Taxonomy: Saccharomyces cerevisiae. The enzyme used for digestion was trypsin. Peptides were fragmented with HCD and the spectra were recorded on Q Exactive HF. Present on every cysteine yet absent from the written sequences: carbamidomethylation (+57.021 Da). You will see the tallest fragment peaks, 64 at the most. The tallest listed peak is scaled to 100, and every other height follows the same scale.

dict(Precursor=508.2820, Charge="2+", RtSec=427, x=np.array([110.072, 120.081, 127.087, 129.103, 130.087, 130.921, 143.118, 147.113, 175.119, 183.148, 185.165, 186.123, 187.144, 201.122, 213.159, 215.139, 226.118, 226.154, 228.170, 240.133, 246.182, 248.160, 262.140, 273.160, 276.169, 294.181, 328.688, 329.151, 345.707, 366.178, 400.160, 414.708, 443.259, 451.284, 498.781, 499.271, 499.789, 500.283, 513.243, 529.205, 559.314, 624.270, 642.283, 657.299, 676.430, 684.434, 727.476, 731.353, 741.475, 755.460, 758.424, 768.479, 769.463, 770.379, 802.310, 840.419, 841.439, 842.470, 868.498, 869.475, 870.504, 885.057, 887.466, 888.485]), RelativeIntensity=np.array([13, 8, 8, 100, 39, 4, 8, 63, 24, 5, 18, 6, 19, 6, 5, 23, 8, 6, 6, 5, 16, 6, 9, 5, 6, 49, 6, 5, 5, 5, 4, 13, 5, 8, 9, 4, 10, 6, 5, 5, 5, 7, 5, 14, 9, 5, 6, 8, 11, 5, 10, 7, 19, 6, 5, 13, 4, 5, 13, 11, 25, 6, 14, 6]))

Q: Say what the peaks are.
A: y1 +K at 147.113; y2 +V at 246.182; y6 at 758.424; y7 +E at 887.466; b5 at 657.299; b5++ at 329.151; b6 +I at 770.379; y1-H2O at 129.103; y1-NH3 at 130.087; y2-H2O at 228.170; b2-H2O at 240.133; prec-H2O++ at 499.271; int. DHI at 366.178; int. FDH at 400.160; int. FDHI at 513.243; int. EFDH at 529.205; immonium H at 110.072; immonium F at 120.081

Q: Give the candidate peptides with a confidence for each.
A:
1) KEFDHIVK: 0.98

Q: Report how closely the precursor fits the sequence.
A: Calculated m/z 508.2822 implies an error of -0.4 ppm.

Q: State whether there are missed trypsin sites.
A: Yes: after K1 (1 in all).

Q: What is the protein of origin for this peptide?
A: Fumarate hydratase, mitochondrial (FUM1, P08417), residues 201 to 208.